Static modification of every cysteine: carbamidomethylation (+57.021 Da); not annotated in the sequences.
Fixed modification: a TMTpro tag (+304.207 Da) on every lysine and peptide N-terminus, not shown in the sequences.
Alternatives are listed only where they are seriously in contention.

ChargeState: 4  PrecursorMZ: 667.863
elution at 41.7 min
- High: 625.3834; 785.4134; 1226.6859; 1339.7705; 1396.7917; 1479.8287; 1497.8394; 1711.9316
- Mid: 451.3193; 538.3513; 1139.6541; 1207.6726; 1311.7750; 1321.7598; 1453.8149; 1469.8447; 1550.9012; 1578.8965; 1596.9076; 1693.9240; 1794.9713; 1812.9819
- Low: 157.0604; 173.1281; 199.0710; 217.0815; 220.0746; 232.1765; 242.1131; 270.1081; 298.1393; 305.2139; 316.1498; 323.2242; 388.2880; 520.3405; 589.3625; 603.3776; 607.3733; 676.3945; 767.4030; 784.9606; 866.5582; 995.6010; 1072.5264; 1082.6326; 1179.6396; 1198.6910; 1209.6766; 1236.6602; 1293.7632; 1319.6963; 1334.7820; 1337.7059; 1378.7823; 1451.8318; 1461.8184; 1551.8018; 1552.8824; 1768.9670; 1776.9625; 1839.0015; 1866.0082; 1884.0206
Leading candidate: KEESGSLGTVDTACSSK (almost certain, 99%)
Mods: only the fixed ones
Monoisotopic mass: 2667.4207 Da
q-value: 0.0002
Protein match: G protein-regulated inducer of neurite outgrowth 1 (Gprin1, A0A8I6AJM0)
Residues: 155-171
Taxon: Rattus norvegicus
Precursor neutral mass: 2667.423 Da
Fragment ions: 1497.8394 b9+, 1479.8287 b9-H2O+, 1396.7917 b8+, 1226.6859 b6+, 1711.9316 b11+, 625.3834 y3+, 1339.7705 b7+, 785.4134 y4+, 538.3513 y2+, 451.3193 y1+, 1794.9713 b12-H2O+, 1596.9076 b10+, 1578.8965 b10-H2O+, 1469.8447 a9+, 1321.7598 b7-H2O+, 1139.6541 b5+, 1693.9240 b11-H2O+, 1311.7750 a7+, 1812.9819 b12+, 995.6010 b3+, 1866.0082 b13-H2O+, 1198.6910 a6+, 1082.6326 b4+, 217.0815 int ES, 1884.0206 b13+, 199.0710 int ES-H2O, 767.4030 y4-H2O+, 298.1393 int TVD-H2O, 305.2139 cleaved tag, 607.3733 y3-H2O+, 1378.7823 b8-H2O+, 316.1498 int TVD, 866.5582 b2+, 1072.5264 y7+, 520.3405 y2-H2O+

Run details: Material from Rattus norvegicus was analysed. Sample details: material: hippocampus; time: aged (70 weeks old at start); tmt mix: ethanol gavage and water gavage rats; fraction: 24. Proteolytic enzyme: trypsin. For these measurements the instrument was Q Exactive HF.